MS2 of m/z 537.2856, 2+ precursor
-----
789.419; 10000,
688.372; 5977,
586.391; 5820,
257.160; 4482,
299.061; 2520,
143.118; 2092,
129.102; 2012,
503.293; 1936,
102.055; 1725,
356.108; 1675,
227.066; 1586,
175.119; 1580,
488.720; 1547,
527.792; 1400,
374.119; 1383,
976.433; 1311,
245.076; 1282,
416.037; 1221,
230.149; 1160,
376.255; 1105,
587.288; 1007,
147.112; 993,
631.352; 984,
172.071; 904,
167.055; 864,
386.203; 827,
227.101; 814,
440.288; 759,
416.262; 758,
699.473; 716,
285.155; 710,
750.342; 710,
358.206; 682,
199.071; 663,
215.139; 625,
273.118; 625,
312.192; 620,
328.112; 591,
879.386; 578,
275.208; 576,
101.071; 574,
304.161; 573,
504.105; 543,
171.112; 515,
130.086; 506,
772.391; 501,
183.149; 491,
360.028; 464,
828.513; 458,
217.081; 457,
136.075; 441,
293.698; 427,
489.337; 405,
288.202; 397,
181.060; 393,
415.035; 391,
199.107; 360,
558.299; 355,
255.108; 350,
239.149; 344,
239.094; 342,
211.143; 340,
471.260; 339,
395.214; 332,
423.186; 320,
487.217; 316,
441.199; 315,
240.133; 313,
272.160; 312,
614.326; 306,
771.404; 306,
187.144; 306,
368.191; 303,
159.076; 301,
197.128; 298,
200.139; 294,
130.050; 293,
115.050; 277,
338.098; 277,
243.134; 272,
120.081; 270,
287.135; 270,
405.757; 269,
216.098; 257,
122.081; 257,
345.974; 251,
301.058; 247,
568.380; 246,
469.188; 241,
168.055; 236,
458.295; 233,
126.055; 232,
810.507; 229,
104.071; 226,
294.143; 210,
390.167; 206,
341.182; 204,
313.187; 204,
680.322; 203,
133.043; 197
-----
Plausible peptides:
1. GGGITGQSGALR (90%)
Calculated mass: 1072.5625 Da; Share of listed intensity explained: 39%; Bonds covered: 9 of 11; Protein: Small ribosomal subunit protein uS9c (AXG93_3437s1000, A0A176W0Q6); Position in protein: 227-238; Measured neutral mass: 1072.557 Da
Explained peaks:
y8+: 789.419
y7+: 688.372
a4+: 257.160
y5+: 503.293
y1+: 175.119
y6+: 631.352
b3+: 172.071
b5+: 386.203
y4+: 416.262
b4+: 285.155
a5+: 358.206
internal GQS: 273.118
immonium Q: 101.071
y8-NH3+: 772.391
y2+: 288.202
internal GQS-H2O: 255.108
y10-H2O++: 471.260
y8++: 395.214
internal GIT: 272.160
y6-NH3+: 614.326
y8-H2O+: 771.404
b5-H2O+: 368.191
b2+: 115.050
internal TGQ: 287.135
internal SGA: 216.098

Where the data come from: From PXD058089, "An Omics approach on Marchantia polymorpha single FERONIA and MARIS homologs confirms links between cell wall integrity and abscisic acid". The biological source of the sample is Marchantia polymorpha. Recorded for this sample: run type: fraction series; material: thallus with rhizoids; pooled conditions: Tak-1, Tak-2, Mpfer-1, Mpmri-1; extract: strong cation exchange fractionation; fraction: SCX fraction 6. Proteins were proteolysed with trypsin. Tandem mass spectra were obtained on Q Exactive Plus by means of HCD fragmentation.